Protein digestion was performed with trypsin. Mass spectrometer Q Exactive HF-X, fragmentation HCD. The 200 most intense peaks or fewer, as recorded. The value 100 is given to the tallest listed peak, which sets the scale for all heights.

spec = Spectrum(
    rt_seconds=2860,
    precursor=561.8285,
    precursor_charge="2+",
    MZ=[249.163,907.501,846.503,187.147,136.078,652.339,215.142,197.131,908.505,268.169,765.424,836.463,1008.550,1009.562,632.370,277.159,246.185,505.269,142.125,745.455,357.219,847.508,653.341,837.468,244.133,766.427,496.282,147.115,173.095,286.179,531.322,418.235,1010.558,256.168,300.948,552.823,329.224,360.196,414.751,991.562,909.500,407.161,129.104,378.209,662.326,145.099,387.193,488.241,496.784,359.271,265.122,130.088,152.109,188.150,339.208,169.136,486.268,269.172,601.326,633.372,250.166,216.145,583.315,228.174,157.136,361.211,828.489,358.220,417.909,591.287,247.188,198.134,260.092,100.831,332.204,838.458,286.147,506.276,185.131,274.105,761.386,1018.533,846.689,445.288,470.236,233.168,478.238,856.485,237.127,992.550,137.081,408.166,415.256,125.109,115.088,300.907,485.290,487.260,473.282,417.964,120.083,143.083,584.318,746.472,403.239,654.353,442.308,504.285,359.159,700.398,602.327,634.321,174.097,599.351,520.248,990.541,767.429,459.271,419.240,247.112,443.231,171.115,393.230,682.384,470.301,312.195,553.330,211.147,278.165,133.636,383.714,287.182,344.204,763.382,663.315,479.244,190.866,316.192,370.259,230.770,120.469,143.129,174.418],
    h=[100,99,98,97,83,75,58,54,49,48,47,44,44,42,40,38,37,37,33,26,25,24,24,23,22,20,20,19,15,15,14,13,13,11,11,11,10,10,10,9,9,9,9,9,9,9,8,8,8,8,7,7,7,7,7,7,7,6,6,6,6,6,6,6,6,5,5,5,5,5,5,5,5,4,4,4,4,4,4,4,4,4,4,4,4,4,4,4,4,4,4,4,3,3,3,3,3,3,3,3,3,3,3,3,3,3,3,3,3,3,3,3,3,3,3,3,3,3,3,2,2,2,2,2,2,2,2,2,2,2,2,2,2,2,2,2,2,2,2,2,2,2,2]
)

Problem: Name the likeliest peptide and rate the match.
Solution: IYTLTGDIVK
Match confidence: very likely
Not ruled out: none in contention

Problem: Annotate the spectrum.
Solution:
129.104: y1-H2O
130.088: y1-NH3
136.078: immonium Y
137.081: immonium Y+i
147.115: y1
228.174: y2-H2O
246.185: y2
247.188: y2+i
249.163: a2
250.166: a2+i
274.105: int TGD
277.159: b2
278.165: b2+i
316.192: int TLT
359.271: y3
360.196: b3-H2O
378.209: b3
387.193: int LTGD
414.751: y8-H2O^2
415.256: y8-H2O^2+i
473.282: b4-H2O
496.282: y9-H2O^2
496.784: y9-H2O^2+i
531.322: y5
552.823: parent-H2O^2
553.330: parent-H2O^2+i
632.370: y6
633.372: y6+i
745.455: y7
828.489: y8-H2O
846.503: y8
847.508: y8+i
991.562: y9-H2O
992.550: y9-NH3
Probable second peptide in the scan: ITAALFSGDVK (2+, m/z 561.32): b2 215.142, b3 286.179, b4 357.219, y3 361.211, y4 418.235, b5 470.301, y5 505.269, y6 652.339, y7 765.424, y8 836.463, y9 907.501, y10 1008.550